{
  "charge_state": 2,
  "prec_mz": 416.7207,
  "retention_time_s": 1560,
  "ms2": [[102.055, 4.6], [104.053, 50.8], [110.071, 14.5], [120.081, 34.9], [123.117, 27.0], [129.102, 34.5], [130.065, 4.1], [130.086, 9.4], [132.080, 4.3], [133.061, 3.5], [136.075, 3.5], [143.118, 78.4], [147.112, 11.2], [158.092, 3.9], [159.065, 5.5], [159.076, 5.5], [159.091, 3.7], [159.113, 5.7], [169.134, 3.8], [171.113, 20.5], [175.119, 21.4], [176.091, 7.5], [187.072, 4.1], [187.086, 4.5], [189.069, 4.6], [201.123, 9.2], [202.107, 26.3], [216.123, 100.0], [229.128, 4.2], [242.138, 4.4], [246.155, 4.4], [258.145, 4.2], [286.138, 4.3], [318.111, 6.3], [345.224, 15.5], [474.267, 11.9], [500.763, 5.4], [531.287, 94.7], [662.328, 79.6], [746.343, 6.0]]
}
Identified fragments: 175.119 y1+, 246.155 y2+, 345.224 y3+, 474.267 y4+, 531.287 y5+, 662.328 y6+, 171.113 b2+, 158.092 y1-NH3+, 229.128 y2-NH3+, 143.118 a2+, 159.076 internal GE-CO, 187.072 internal GE, 189.069 internal MG, 286.138 internal GEV, 318.111 internal MGE, 102.055 imm E, 104.053 imm M
Proposed sequence: GLMGEVAR
Est. probability: 0.99
Formula: C34H61N11O11S | Precursor mass error: -0.5 ppm | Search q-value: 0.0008 | Residues whose order the peaks leave open: G1-L2

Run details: Digestion was done with trypsin. Instrument: Q Exactive HF-X.